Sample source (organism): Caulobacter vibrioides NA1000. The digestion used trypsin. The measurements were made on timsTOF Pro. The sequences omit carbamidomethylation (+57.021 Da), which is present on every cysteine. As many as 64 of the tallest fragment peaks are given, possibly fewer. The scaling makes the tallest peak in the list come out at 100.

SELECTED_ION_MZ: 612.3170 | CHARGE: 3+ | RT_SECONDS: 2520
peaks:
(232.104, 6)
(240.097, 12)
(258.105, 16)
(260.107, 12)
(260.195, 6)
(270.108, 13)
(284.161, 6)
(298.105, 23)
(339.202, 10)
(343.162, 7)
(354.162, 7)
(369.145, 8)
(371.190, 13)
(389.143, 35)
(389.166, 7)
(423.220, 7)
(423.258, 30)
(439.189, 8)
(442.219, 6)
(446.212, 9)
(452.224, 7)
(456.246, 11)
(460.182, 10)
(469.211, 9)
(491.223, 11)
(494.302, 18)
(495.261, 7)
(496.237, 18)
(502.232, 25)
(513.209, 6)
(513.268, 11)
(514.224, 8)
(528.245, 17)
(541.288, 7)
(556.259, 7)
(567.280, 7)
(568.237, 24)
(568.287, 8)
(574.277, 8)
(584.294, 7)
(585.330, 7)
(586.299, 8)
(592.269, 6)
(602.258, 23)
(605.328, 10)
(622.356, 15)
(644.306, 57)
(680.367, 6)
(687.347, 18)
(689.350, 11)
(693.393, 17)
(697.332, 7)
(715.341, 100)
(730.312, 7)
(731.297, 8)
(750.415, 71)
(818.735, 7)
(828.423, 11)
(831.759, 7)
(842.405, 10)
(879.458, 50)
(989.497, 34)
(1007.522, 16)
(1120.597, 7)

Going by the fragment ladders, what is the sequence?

The precursor ion (m/z 612.3170, charge 3+) has a neutral mass of 1833.929 Da.

Here is the y series, read from the C-terminus and starting from water plus a proton (19.018):
y2 260.195: +241.177 = perhaps K + L/I (order unknown)
y3 423.258: +163.063 = Y
y4 494.302: +71.044 = A
y5 622.356: +128.054 = Q
y6 693.393: +71.037 = A
y7 750.415: +57.022 = G
y8 879.458: +129.043 = E
y9 1007.522: +128.064 = Q
y10 1120.597: +113.075 = L/I
Mass difference, last y ion to MH+: 714.34 = a stretch that the mass alone does not identify

b-ion ladder, read starting at the N-terminus, from a single proton (1.007):
b2 260.107: +259.100 = perhaps C(+57.02) + V, or M + Q (order unknown)
b3 389.143: +129.036 = E
b4 502.232: +113.089 = L/I
b6 644.306: +142.074 = tentatively A + A
b7 715.341: +71.035 = A
b8 828.423: +113.082 = L/I

From these steps alone: [259.100 Da]EL[142.074 Da]ALQEGAQAY[241.177 Da]. I and L are not distinguished.

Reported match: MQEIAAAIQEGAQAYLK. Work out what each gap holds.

The gap of 259.100 is MQ, calculated 259.099.
The gap of 142.074 is AA, calculated 142.074.
The gap of 241.177 is LK, calculated 241.179.
Total: 1833.929 Da calculated, 1833.929 Da from the precursor.

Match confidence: 99%
Annotation:
- 715.34: b_7
- 750.42: y_7
- 644.31: b_6
- 879.46: y_8
- 389.14: b_3
- 989.50: y_9-H2O
- 423.26: y_3
- 502.23: b_4
- 687.35: a_7
- 494.30: y_4
- 693.39: y_6
- 1007.52: y_9
- 622.36: y_5
- 371.19: QEI internal
- 260.11: b_2
- 828.42: b_8
- 605.33: y_5-NH3
- 1120.60: y_10
- 495.26: y_9-H2O²⁺
- 697.33: b_7-H2O
- 260.20: y_2